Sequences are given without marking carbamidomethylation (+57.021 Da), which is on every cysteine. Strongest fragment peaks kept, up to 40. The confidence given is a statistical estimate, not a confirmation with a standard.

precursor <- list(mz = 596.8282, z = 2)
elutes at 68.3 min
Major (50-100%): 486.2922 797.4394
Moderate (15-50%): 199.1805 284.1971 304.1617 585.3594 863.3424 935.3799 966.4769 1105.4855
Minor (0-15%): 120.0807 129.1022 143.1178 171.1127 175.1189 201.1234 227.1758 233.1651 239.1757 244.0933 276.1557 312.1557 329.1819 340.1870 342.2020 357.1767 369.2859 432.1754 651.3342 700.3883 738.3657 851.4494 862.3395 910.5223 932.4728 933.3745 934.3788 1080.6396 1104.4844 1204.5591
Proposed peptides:
1. LLDLSFDEIK (prob. 90%)
Mods: none; Elemental formula: C55H89N11O18; Calculated mass: 1191.6387 Da; Mass error: +2.6 ppm; Explained intensity: 18%; Backbone bonds with an ion: 4 of 9; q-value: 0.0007; Stretches of unproven order: F6-K10
Fragment matches: imm(F) = 120.0807, y1-H2O = 129.1022, a2 = 199.1805, b2 = 227.1758, b3 = 342.2020, y5 = 651.3342, y6 = 738.3657, y7 = 851.4494, y8 = 966.4769
Probable co-eluting peptide: IGLLPDVPLEK, charge 2, m/z 597.36; its peaks: b2 = 171.1127, y2 = 276.1557, b3 = 284.1971, y4 = 486.2922, y5 = 585.3594, y6 = 700.3883, y7 = 797.4394, y8 = 910.5223

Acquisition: The protease used was trypsin. These spectra were measured on Orbitrap Exploris 480.